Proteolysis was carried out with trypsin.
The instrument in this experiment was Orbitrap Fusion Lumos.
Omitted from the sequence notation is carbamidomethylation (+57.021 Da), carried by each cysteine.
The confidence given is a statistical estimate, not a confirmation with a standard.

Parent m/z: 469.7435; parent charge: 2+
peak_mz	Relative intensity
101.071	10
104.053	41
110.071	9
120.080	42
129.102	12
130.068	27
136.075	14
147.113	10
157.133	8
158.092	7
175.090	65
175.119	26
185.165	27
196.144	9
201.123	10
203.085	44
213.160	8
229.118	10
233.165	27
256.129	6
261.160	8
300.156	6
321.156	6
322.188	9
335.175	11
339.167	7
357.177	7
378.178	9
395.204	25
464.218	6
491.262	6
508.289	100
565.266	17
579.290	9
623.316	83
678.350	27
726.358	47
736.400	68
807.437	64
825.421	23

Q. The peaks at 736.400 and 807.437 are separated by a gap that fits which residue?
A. Taking the difference yields 71.037, in agreement with alanine (A), residue mass 71.037.

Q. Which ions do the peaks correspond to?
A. 175.12: y1 +R | 395.20: y3 +GY | 508.29: y4 +L | 623.32: y5 +D | 736.40: y6 +I | 807.44: y7 +A | 203.09: b2 +MA | 158.09: y1-NH3 | 321.16: y2-NH3 | 378.18: y3-NH3 | 491.26: y4-NH3 | 175.09: a2 | 201.12: internal ID-CO | 229.12: internal ID | 300.16: internal AID | 104.05: Imm-M | 136.08: Imm-Y

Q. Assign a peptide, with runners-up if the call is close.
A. MAIDLGYR
Probability correct: 99%

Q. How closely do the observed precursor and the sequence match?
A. Using the theoretical m/z of 469.7418, one obtains an error of +3.5 ppm.

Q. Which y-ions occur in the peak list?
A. y1, y3, y4, y5, y6 and y7.